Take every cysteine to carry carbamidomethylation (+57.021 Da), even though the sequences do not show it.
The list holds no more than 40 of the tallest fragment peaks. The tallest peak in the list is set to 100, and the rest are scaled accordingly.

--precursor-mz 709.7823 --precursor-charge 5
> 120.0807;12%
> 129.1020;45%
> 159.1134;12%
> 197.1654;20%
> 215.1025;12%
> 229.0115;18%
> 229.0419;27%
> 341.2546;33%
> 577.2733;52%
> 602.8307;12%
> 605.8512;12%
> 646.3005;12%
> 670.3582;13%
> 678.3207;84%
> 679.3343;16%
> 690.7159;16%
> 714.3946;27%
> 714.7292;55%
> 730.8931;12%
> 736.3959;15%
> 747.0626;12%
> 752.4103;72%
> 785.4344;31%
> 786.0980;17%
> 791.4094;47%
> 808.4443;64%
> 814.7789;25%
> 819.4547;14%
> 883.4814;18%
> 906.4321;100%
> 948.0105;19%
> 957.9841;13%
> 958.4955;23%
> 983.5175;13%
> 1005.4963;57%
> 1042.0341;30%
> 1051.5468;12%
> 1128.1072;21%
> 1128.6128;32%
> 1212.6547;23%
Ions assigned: 577.2733 -> y4; 678.3207 -> y5; 791.4094 -> y6; 906.4321 -> y7; 1005.4963 -> y8; 341.2546 -> b3; 690.7159 -> b19+++; 714.3946 -> b20+++; 1128.1072 -> b21++; 752.4103 -> b21+++; 785.4344 -> b22+++; 1212.6547 -> b23-NH3++; 215.1025 -> int(VD); 120.0807 -> imm. F; 714.7292 -> b20+++ iso1; 1128.6128 -> b21++ iso1
Plausible peptides:
* KVIPELN[+0.9840]GKLTGM[+15.9949]AFRVPTANVSVVDLTCRLE, low
* KVIPELNGKLTGM[+15.9949]AFRVPTAN[+0.9840]VSVVDLTCRLE, very low
Protein: Glyceraldehyde-3-phosphate dehydrogenase (GAPDH, P04406) | Position in protein: 219-250 | Taxon: Homo sapiens | Observed mass: 3543.875 Da

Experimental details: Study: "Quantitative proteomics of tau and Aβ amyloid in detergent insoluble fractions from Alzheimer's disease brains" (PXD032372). Source species: Homo sapiens. Sample details: material: frontal cortex; clinical group: Alzheimer's disease. Protease for the digest: Lys-N. The spectra come from Orbitrap Eclipse, and fragmentation was by HCD.